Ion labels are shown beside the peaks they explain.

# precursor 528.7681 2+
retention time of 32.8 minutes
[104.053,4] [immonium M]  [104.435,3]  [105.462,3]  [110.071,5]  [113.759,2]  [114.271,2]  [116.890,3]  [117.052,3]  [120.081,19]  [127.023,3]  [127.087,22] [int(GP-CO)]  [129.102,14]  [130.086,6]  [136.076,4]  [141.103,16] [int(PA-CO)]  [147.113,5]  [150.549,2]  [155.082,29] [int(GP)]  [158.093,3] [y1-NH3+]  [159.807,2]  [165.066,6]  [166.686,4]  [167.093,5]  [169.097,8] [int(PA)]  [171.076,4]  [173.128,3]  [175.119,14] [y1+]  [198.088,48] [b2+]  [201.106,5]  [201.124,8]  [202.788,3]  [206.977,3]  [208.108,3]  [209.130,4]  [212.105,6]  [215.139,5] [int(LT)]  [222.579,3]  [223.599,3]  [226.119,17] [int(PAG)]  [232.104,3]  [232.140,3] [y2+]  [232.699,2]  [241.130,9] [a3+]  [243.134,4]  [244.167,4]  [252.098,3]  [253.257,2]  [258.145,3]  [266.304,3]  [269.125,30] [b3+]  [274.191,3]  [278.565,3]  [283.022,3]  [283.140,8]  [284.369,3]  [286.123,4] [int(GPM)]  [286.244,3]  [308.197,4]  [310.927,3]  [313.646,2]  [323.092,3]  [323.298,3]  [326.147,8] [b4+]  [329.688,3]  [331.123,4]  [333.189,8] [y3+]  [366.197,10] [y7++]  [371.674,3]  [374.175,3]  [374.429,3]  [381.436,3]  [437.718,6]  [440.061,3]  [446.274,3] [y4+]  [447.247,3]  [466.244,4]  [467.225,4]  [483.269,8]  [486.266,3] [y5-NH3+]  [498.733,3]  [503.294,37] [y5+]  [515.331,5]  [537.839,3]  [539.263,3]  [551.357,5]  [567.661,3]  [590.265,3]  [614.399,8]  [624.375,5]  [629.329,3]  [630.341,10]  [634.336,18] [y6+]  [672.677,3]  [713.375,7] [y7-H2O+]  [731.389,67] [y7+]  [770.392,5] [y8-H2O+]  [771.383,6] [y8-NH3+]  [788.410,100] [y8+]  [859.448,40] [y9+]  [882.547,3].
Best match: (+43.01)-GPAGPMGLTGR [confident]
Elemental formula: C43H73N15O14S | Mass error: +3.2 ppm | Bond coverage: 9 of 10 | Organism: Homo sapiens | Measured neutral mass: 1055.522 Da | Residues the ladder does not order: G1-P2

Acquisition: The biological material was derived from Homo sapiens. Cleavage enzyme: trypsin. Fragmentation by HCD.